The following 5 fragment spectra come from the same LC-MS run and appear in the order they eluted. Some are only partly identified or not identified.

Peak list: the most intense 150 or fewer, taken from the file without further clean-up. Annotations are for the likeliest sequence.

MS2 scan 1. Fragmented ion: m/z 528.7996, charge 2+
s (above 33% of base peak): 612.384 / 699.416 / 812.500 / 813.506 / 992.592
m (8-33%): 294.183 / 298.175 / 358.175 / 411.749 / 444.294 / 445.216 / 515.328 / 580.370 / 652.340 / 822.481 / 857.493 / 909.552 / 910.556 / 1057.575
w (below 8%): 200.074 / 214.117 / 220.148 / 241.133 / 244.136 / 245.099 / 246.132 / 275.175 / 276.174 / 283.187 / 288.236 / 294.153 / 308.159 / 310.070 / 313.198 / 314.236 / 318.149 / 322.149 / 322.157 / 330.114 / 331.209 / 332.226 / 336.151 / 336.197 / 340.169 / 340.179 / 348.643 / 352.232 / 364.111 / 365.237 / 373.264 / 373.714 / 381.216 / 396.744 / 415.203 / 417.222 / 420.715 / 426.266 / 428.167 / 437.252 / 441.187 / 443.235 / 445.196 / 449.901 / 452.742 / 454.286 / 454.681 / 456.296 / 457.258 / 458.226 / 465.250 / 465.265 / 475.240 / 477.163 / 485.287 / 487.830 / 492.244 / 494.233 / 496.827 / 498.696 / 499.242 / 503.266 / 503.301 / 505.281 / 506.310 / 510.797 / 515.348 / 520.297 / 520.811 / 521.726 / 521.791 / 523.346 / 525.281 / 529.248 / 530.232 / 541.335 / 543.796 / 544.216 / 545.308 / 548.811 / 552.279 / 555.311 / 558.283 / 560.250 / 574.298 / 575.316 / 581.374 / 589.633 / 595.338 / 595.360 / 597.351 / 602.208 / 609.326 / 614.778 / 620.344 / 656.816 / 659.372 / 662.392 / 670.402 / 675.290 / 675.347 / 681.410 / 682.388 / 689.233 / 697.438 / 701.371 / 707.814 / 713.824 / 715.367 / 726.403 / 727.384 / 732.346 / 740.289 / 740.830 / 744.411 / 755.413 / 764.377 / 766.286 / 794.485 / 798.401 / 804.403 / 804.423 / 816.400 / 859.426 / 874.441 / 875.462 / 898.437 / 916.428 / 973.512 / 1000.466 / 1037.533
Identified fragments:
- 699.416: y6
- 812.500: y7 +L
- 909.552: y8 +P
- 485.287: y4-H2O
- 681.410: y6-H2O
- 682.388: y6-NH3
- 794.485: y7-H2O
- 294.183: b3-CH4SO
- 340.169: b3-H2O
- 813.506: y7 isotope
- 910.556: y8 isotope
Leading candidate: M[Oxidation]PLPVLTNR
Posterior probability: 60%
Alternative assignments: another sequence or form (prob. 40%)
Measured neutral mass: 1055.585 Da

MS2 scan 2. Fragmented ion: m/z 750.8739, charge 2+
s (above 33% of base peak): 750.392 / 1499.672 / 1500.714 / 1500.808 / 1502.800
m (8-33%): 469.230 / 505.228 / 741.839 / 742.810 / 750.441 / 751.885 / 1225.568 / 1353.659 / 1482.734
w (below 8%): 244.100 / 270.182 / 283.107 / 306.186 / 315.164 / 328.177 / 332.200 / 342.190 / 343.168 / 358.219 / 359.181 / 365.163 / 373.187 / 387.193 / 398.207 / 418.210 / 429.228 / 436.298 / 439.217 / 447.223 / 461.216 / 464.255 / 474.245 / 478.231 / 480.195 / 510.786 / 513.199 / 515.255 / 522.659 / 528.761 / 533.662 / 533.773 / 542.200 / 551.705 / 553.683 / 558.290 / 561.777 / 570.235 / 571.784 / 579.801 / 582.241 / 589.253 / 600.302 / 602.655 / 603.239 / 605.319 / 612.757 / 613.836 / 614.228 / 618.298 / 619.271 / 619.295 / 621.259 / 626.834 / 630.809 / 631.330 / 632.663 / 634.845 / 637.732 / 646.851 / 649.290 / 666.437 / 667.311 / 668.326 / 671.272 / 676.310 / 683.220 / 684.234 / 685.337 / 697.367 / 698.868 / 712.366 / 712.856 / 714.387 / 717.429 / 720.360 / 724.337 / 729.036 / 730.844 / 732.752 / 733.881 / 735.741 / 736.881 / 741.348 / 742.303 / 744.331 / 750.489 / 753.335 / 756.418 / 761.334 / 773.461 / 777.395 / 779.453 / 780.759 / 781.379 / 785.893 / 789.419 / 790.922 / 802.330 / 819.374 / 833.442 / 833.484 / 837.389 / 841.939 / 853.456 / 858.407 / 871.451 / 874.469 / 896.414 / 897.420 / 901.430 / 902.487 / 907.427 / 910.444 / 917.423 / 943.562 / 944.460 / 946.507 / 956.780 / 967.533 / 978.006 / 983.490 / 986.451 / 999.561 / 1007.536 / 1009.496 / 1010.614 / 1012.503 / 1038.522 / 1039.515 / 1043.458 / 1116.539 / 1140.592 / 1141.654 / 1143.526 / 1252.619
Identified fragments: none
Leading candidate: unidentified
Measured neutral mass: 1499.733 Da

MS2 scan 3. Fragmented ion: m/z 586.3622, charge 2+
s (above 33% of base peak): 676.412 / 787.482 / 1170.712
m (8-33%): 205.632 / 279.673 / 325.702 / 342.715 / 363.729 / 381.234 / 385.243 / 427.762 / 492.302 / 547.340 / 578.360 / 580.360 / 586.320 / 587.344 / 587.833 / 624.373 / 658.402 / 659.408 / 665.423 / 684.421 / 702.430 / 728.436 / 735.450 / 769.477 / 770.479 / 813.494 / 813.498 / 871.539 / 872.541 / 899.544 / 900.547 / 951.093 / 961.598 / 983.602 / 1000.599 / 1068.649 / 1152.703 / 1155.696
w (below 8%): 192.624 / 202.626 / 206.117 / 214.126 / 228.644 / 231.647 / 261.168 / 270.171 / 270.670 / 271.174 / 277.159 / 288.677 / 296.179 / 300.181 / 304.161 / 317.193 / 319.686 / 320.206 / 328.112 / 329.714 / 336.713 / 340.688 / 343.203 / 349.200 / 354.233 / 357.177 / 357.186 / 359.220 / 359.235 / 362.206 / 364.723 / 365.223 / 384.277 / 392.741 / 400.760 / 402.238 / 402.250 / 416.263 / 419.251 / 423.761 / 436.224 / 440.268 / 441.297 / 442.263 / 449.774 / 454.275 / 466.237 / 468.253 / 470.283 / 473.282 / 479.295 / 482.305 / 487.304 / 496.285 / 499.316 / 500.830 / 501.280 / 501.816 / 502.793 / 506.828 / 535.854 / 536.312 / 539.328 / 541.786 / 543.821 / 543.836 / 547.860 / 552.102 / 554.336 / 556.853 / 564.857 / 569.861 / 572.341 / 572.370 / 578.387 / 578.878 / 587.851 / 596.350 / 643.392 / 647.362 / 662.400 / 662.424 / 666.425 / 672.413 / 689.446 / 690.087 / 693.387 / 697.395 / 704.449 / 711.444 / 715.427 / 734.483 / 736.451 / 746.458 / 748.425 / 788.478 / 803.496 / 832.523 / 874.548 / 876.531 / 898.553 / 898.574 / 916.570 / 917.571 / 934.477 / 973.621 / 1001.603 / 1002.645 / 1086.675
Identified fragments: none
Leading candidate: unknown
Measured neutral mass: 1170.710 Da

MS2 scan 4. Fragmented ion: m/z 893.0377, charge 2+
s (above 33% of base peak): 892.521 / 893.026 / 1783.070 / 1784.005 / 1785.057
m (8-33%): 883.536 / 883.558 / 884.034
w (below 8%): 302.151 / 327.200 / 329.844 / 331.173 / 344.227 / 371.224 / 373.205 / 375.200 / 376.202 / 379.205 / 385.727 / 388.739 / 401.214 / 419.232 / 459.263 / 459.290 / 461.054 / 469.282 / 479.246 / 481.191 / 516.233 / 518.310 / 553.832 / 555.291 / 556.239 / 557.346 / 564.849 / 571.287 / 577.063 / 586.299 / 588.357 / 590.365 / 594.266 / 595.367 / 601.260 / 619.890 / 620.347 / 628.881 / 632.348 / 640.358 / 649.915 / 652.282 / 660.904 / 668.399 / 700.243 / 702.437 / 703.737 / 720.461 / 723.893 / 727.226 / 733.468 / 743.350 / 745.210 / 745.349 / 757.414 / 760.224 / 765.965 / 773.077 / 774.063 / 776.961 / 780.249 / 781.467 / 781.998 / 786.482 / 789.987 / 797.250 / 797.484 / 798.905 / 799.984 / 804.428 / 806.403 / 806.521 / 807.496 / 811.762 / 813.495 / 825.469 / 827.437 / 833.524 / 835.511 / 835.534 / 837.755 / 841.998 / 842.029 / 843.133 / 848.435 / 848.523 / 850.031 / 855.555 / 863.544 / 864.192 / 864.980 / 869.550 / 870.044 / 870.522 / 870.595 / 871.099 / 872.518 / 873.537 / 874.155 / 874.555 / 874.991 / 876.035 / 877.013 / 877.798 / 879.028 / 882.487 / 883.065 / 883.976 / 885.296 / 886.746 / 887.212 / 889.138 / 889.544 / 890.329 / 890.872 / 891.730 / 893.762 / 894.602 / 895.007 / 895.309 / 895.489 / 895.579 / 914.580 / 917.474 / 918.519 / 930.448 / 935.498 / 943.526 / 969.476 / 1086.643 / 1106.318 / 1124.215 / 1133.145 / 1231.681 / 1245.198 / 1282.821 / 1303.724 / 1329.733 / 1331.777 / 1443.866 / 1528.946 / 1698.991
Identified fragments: none
Leading candidate: none found
Measured neutral mass: 1784.061 Da

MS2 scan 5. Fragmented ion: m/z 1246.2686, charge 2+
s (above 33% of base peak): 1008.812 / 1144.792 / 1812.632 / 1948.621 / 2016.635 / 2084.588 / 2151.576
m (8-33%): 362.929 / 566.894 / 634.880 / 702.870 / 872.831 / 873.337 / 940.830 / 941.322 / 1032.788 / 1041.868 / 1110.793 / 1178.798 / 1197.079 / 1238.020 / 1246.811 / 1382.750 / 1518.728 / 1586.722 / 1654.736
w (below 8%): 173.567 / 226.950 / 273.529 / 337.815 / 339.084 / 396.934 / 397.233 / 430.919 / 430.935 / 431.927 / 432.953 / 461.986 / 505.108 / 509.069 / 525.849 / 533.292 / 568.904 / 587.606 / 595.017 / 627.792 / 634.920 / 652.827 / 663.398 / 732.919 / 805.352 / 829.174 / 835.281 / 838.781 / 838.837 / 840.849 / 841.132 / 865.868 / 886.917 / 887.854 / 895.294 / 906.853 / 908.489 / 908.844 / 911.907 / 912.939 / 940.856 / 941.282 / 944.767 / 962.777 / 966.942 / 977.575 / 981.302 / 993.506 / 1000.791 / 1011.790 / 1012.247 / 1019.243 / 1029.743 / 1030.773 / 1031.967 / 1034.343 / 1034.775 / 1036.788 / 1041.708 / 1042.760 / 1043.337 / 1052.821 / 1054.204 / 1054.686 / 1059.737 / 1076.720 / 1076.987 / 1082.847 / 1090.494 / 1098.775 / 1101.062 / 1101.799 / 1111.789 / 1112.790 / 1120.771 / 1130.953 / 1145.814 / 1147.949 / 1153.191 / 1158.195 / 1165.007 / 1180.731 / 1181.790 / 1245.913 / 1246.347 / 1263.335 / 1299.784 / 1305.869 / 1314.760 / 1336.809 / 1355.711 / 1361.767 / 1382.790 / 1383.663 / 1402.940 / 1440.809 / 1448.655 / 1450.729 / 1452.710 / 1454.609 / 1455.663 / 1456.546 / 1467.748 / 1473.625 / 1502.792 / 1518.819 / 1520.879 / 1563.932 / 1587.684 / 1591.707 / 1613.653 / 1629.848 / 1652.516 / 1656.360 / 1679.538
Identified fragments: none
Leading candidate: no reliable match
Measured neutral mass: 2490.523 Da

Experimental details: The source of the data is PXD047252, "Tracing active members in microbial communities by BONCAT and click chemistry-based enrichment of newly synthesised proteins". The study's record names Saccharomyces cerevisiae and Escherichia coli str. K-12 substr. W3110. Recorded for this sample: material: biogas reactor cell suspension; treatment: ethanol with azidohomoalanine; time: 24 h; extract: newly synthesised protein eluate (amino acid-blocked streptavidin beads). For digestion, trypsin was used. MS/MS acquired on Bruker Daltonics timsTOF series.